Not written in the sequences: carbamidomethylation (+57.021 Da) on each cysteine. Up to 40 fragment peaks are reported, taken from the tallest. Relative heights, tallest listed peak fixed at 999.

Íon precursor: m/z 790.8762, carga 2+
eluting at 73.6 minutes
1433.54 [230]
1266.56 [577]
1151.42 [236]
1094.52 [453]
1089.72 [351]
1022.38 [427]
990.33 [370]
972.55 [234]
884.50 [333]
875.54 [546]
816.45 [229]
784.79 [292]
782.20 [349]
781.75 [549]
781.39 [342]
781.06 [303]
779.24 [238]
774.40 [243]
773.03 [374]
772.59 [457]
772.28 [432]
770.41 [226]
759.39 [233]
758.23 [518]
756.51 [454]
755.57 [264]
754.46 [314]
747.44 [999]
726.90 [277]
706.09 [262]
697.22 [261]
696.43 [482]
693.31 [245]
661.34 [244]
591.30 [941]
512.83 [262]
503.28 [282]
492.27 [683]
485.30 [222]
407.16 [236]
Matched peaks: 492.27 y4+; 591.30 y5+; 706.09 b7+; 726.90 y13++; 747.44 y7+; 781.75 prec-H2O++; 816.45 b8-H2O+; 875.54 y8+; 972.55 b10-H2O+; 990.33 b10+; 1022.38 y9+; 1089.72 b11+; 1151.42 y10+; 1266.56 y11+
First choice: GASVDEFQGVVTSER
Match confidence: 99%
PTMs: none
Calculated monoisotopic mass: 1579.7478 Da
Intensity explained: 45%
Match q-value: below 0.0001
From protein: Methyl-accepting transducer domain-containing protein (AB1Y20_023553, A0AB34JGK6)
Protein positions: 293-307
Species: Prymnesium parvum
Measured neutral mass: 1579.738 Da

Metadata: Species sampled: Prymnesium parvum. Experimental condition: strain: 12B1; material: lyophilized cell pellet; extract: tryptic peptides (urea/SDS lysate). Cleavage enzyme: trypsin. Fragmentation by CID; spectra measured on Orbitrap Fusion. Low-resolution MS/MS; allow 0.5 m/z on fragment masses.